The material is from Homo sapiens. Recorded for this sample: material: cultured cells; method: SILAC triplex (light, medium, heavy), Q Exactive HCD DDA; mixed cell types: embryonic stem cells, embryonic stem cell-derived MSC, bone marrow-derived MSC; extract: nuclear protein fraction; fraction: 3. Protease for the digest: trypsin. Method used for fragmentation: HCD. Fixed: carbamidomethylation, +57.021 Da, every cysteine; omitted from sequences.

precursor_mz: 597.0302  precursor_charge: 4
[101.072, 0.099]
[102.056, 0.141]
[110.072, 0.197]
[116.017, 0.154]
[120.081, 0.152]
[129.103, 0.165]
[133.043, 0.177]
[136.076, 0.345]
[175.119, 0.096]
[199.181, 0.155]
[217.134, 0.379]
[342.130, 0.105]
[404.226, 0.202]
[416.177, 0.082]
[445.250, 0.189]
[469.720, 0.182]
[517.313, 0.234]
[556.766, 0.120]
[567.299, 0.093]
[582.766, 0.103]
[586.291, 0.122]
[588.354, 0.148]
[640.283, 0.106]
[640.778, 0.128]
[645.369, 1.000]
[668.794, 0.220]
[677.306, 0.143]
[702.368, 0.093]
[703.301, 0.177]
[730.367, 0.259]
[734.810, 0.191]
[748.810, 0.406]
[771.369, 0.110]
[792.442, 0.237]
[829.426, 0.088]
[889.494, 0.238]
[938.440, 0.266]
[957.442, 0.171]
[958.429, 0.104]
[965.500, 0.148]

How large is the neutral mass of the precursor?
Neutral mass = 4 × (m/z − 1.00728) = 2384.092 Da.

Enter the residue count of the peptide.
Residues: 21.

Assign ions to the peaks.
175.119	y1
404.226	y3
517.313	y4
588.354	y5
645.369	y6
792.442	y7
889.494	y8
445.250	y8^2
938.440	b8
469.720	b8^2
582.766	b10^2
640.283	b11^2
668.794	b12^2
748.810	b13^2
342.130	internal PED
416.177	internal SEAQ
101.072	immonium Q
102.056	immonium E
110.072	immonium H
120.081	immonium F
133.043	immonium C(cam)

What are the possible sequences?
KSEAQHEQPEDGCPFGALTQR (confidence 0.99)